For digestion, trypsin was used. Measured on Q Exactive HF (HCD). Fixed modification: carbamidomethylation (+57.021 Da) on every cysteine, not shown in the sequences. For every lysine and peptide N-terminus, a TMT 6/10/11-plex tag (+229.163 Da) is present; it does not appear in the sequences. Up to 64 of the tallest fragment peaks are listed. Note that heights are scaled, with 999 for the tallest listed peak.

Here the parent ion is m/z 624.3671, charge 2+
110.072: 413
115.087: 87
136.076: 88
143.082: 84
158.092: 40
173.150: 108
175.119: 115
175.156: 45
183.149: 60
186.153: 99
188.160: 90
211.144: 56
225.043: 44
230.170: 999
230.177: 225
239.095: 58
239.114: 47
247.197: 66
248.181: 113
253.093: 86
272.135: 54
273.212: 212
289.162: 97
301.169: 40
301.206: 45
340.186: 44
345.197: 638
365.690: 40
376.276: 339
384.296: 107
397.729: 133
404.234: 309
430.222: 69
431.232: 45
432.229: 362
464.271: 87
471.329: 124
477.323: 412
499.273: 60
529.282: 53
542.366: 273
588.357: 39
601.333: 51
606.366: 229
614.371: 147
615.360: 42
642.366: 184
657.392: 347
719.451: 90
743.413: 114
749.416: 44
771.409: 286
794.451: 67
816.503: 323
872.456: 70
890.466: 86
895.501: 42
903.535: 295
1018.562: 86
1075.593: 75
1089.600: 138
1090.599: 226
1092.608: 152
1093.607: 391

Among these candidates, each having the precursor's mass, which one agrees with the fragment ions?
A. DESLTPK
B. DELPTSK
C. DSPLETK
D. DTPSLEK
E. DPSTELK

C, sequence DSPLETK. Totals of matched b and y ions: 4 for A, 4 for B, 12 for C, 5 for D and 6 for E.

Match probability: 99%
Ions assigned: y1 (376.276), y2 (477.323), y3 (606.366), y4 (719.451), y5 (816.503), y6 (903.535), b1 (345.197), b2 (432.229), b3 (529.282), b4 (642.366), b5 (771.409), b6 (872.456), y3-H2O (588.357), a2 (404.234), a4 (614.371), a5 (743.413), prec-H2O++ (615.360), int. PLE (340.186), cleaved tag (230.170)